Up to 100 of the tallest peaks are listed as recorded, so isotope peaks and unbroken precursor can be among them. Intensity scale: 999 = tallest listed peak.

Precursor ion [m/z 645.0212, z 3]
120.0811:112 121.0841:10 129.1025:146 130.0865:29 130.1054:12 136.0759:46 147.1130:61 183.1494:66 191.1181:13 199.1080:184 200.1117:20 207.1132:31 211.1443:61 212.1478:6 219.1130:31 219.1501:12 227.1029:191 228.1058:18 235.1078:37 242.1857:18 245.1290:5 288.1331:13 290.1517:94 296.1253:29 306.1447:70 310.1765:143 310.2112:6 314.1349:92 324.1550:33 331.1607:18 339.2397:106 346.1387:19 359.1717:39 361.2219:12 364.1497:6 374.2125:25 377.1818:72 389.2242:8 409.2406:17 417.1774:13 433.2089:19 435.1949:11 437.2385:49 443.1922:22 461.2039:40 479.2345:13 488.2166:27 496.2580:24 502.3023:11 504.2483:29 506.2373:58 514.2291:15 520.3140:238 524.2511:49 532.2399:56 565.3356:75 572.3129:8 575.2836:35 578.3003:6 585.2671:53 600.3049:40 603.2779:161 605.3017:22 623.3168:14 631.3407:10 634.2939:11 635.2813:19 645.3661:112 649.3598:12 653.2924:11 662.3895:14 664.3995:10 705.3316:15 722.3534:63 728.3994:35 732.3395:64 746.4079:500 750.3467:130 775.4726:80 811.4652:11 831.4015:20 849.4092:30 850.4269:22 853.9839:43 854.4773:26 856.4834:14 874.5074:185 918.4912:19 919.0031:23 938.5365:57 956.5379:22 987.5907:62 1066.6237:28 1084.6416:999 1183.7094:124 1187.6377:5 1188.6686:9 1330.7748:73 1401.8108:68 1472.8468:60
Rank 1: PESFAAFVPLKPEPIYK [very high, 99%]
Modified residues: none; Monoisotopic mass: 1932.0397 Da; Bond coverage: 14 of 16; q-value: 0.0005; Observed mass: 1932.042 Da; Cleavage: one end was not made by the enzyme; Order not shown by the fragments: P1-E2, P14-I15
Fragment annotation:
m/z 120.08: Imm-F
m/z 121.08: Imm-F iso1
m/z 129.10: y1-H2O
m/z 130.09: y1-NH3
m/z 130.11: y1-H2O iso1
m/z 136.08: Imm-Y
m/z 147.11: y1
m/z 183.15: internal PL-CO
m/z 191.12: internal FA-CO
m/z 199.11: a2
m/z 200.11: a2 iso1
m/z 207.11: internal SF-CO
m/z 211.14: internal PL
m/z 212.15: internal PL iso1
m/z 219.11: internal FA
m/z 227.10: b2
m/z 228.11: b2 iso1
m/z 235.11: internal SF
m/z 242.19: internal LK
m/z 288.13: internal SFA-H2O
m/z 290.15: internal FAA
m/z 296.13: b3-H2O
m/z 306.14: internal SFA
m/z 310.18: y2
m/z 310.21: internal VPL
m/z 314.13: b3
m/z 324.16: internal PEP
m/z 339.24: internal PLK
m/z 346.14: internal ESF-H2O
m/z 364.15: internal ESF
m/z 377.18: internal SFAA
m/z 433.21: a4
m/z 437.24: internal PEPI
m/z 443.19: b4-H2O
m/z 461.20: b4
m/z 502.30: y4-H2O
m/z 504.25: a5
m/z 514.23: b5-H2O
m/z 520.31: y4
m/z 532.24: b5
m/z 565.34: internal PLKPE
m/z 575.28: a6
m/z 585.27: b6-H2O
m/z 600.30: internal PEPIY
m/z 603.28: b6
m/z 631.34: y5-H2O
m/z 649.36: y5
m/z 662.39: internal PLKPEP
m/z 722.35: a7
m/z 728.40: y6-H2O
m/z 732.34: b7-H2O
m/z 746.41: y6
m/z 750.35: b7
m/z 831.40: b8-H2O
m/z 849.41: b8
m/z 853.98: y15++
m/z 874.51: y7
m/z 987.59: y8
m/z 1066.62: y9-H2O
m/z 1084.64: y9
m/z 1183.71: y10
m/z 1187.64: b11
m/z 1330.77: y11
m/z 1401.81: y12
m/z 1472.85: y13

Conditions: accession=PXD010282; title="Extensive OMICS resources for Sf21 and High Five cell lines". Species listed for the study: Spodoptera frugiperda and Trichoplusia ni. Conditions of this sample: strain: High Five; material: cells; extract: tryptic peptides, high pH reversed-phase prefractionated; method: MaxQuant Andromeda peak list, HCD FTMS. Proteolytic enzyme: trypsin. These are deconvoluted peaks, so an ion of higher charge, the precursor included, can appear at its 1+ m/z.